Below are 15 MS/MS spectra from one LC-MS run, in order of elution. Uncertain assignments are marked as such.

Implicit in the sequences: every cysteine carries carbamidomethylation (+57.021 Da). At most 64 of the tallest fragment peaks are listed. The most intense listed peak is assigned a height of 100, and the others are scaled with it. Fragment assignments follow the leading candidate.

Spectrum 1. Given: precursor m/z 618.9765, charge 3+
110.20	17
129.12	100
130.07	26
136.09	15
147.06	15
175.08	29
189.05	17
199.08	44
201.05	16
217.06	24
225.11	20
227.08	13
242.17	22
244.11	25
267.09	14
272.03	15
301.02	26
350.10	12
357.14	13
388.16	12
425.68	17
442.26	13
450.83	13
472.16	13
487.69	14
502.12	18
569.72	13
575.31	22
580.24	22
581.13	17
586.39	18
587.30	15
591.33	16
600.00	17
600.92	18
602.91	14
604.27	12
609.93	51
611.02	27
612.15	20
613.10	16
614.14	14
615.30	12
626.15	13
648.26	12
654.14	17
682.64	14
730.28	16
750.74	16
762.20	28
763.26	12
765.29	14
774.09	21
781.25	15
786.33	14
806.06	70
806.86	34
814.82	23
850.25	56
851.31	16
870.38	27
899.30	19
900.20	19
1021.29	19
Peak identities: no assignments
Call: not identified

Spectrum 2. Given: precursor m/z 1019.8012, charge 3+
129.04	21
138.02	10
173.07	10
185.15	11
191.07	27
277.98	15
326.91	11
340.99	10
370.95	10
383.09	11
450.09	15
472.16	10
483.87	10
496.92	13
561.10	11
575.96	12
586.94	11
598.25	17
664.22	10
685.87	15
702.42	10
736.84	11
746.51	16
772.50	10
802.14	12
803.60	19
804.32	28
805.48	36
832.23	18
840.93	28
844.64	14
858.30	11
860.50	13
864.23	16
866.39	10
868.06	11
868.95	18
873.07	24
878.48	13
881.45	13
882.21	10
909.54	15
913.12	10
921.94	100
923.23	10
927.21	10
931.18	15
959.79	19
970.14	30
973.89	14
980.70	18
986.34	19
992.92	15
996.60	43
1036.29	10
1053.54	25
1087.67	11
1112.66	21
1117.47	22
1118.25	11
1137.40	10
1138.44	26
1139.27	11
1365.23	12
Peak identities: no assignments
Call: not identified

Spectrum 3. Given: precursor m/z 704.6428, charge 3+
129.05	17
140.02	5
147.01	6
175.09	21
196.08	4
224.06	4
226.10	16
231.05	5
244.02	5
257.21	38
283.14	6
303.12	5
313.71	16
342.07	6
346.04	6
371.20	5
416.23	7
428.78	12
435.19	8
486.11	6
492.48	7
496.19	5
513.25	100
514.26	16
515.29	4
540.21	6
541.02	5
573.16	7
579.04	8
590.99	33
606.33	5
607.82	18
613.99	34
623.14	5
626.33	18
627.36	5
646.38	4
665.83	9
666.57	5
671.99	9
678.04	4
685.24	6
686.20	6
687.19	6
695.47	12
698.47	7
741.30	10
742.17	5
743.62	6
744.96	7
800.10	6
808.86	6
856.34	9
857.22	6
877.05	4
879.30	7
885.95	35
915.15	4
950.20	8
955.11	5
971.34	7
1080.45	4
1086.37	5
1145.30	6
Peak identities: no assignments
Call: none found

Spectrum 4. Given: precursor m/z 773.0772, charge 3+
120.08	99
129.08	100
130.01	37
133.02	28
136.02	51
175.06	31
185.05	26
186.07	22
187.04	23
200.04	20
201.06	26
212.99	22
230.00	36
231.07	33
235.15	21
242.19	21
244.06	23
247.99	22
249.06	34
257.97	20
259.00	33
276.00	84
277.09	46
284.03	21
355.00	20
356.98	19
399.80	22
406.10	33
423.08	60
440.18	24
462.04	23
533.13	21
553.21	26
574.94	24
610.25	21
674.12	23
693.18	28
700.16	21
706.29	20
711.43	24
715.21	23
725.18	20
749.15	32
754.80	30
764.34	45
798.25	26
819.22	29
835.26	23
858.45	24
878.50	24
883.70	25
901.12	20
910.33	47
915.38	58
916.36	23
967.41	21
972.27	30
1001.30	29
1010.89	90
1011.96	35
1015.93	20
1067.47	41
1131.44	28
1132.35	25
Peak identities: no assignments
Call: not identified

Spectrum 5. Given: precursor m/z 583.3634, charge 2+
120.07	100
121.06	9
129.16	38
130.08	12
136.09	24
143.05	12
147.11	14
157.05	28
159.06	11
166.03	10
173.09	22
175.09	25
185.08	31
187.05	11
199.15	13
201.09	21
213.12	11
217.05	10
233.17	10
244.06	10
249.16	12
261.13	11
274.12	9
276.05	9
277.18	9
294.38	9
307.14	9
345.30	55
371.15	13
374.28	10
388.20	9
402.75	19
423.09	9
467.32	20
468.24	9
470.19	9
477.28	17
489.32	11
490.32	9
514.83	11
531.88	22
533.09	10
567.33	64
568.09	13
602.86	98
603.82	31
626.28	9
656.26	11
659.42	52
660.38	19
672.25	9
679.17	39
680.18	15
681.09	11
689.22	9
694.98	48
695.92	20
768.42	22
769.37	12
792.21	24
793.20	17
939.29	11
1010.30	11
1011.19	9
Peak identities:
129.16	y1-H2O
185.08	a2
477.28	y9(2+)
147.11	y1
213.12	b2
656.26	y6
Call: VLPSIAPEVLK - 60%

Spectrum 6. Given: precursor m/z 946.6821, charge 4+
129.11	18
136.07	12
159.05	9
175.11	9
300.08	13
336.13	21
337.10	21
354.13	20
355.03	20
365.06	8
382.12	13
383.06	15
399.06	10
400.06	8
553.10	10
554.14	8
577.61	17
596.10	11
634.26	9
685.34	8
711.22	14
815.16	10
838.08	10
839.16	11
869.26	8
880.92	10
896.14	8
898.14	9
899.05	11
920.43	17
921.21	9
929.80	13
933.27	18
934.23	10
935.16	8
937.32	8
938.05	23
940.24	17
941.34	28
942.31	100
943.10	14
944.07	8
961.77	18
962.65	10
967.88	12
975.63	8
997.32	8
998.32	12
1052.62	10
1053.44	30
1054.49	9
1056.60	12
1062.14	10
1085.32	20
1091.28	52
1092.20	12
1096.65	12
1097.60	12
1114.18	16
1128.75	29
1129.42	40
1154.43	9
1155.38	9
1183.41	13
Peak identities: no assignments
Call: no reliable match

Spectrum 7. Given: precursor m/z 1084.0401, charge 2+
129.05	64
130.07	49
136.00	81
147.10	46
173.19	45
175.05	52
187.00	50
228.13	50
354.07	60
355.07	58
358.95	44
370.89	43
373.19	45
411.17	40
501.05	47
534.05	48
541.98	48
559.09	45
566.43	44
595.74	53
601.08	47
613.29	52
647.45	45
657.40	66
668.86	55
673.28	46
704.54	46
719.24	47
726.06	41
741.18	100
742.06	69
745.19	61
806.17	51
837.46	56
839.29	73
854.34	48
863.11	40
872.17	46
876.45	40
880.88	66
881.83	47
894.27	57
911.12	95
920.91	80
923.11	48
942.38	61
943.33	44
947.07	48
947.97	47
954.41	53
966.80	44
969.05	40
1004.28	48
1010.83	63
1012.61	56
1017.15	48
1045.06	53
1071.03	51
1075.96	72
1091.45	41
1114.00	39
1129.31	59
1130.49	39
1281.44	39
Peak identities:
175.05	y1
613.29	y6 or b7
411.17	b5
Call: NAGPAMAGPHHWQAKGGQVPR - 40% or LTLPAENFPSDGALPGGGGSGPR - 15%

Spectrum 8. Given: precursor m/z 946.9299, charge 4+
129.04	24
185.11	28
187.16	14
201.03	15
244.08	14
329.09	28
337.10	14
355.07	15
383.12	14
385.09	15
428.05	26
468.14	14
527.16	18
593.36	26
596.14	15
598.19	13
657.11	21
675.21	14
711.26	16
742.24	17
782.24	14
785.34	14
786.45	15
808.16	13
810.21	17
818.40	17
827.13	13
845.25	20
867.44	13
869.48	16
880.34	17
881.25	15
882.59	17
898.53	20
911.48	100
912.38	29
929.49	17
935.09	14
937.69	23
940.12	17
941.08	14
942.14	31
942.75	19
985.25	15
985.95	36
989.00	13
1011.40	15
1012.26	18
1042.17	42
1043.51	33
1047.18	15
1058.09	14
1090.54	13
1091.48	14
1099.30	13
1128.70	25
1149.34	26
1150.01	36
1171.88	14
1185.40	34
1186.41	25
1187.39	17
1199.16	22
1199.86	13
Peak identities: no assignments
Call: not identified

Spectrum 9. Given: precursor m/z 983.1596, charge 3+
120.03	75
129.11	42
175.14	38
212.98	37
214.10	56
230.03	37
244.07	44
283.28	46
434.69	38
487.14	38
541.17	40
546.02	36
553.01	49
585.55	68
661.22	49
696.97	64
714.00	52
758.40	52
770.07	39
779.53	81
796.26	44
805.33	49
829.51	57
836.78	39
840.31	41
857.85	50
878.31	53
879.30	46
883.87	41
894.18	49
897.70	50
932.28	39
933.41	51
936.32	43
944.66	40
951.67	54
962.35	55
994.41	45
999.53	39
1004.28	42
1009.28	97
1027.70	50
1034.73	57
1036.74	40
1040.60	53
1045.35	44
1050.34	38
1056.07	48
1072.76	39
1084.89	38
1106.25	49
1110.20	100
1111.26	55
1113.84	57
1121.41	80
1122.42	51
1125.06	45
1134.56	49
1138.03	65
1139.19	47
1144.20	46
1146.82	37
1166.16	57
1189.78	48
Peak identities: no assignments
Call: unidentified

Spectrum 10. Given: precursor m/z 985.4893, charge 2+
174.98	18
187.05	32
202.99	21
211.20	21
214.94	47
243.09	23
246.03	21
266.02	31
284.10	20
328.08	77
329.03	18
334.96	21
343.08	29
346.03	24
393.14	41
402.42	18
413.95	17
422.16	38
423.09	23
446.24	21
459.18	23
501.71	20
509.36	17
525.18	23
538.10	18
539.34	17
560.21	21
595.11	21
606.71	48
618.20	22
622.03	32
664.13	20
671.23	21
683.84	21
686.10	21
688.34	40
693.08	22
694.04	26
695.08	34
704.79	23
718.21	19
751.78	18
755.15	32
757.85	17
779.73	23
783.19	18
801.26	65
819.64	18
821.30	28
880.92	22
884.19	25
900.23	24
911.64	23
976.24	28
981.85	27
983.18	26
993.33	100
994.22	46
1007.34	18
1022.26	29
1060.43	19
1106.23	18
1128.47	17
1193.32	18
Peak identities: no assignments
Call: unidentified

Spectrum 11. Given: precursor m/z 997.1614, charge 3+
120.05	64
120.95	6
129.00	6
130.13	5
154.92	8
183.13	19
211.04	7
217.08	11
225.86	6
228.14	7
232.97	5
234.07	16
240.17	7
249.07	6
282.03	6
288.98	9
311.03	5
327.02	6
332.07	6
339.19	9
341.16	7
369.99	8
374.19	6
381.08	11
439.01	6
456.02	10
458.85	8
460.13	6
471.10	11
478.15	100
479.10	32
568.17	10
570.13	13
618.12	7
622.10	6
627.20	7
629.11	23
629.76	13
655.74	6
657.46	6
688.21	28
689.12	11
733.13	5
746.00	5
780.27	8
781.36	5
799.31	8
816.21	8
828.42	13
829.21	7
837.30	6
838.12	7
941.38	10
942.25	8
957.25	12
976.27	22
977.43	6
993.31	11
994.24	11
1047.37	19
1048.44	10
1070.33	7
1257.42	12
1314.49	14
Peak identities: no assignments
Call: unidentified

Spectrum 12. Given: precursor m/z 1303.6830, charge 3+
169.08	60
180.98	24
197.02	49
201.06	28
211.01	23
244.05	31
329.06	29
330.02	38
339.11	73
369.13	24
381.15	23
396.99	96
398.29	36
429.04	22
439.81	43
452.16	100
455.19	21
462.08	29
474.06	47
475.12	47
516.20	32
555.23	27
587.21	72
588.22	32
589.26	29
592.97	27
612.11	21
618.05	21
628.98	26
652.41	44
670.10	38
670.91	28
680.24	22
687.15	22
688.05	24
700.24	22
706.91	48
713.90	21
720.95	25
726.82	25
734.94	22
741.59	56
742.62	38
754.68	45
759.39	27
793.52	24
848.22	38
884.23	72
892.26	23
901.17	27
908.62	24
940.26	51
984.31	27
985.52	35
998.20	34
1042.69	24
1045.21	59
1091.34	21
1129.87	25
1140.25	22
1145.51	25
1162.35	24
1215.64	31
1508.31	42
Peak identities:
587.21	y5
884.23	y8
1045.21	y18(2+)
474.06	y4
754.68	y13(2+)
1508.31	y13
998.20	y9
588.22	y5 M+1
984.31	b9
628.98	b6
1129.87	y20(2+)
211.01	b2
700.24	y6
Call: IPSLMSLELSTPAAAAPVAEPIQLPSYYNPSIINANR - 90%

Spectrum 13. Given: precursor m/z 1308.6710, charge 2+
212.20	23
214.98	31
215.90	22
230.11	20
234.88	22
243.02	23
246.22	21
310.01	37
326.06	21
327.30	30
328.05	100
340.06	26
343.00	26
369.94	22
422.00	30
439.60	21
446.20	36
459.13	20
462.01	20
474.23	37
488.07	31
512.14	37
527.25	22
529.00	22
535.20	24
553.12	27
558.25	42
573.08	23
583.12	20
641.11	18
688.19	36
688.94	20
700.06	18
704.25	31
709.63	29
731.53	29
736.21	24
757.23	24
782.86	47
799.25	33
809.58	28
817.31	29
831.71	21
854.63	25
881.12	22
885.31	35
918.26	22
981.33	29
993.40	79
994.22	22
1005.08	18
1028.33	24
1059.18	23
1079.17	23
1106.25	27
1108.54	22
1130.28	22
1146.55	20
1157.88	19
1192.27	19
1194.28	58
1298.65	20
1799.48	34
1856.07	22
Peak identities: no assignments
Call: unassigned

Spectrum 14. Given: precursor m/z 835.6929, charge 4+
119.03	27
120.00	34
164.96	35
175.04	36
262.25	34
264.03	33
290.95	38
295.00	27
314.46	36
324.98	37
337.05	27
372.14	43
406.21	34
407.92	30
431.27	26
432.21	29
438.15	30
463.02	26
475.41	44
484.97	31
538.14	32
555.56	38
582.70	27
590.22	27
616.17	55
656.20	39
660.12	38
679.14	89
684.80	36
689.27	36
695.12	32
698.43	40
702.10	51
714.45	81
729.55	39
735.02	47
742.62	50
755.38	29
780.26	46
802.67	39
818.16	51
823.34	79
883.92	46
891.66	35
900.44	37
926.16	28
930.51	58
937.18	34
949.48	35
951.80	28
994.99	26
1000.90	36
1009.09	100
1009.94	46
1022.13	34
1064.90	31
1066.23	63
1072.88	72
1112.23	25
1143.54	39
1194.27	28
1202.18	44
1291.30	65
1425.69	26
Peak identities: no assignments
Call: none found

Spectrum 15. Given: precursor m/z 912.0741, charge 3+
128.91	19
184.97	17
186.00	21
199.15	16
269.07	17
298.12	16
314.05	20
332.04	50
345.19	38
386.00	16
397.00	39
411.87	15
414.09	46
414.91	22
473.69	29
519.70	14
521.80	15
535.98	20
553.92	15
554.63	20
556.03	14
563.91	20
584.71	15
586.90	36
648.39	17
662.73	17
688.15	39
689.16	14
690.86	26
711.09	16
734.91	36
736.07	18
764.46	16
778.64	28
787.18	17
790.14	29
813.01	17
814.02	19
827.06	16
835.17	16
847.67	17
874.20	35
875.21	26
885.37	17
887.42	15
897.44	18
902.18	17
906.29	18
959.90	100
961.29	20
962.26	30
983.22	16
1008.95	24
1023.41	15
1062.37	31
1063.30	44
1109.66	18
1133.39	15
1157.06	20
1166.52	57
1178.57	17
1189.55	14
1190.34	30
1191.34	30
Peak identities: no assignments
Call: not identified

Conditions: Species listed for the study: Drosophila melanogaster and Homo sapiens. The sample: strain: S2. The digest was prepared with trypsin. Instrument of acquisition: Orbitrap Fusion. Fragments were measured at unit resolution, so match them within 0.5 m/z.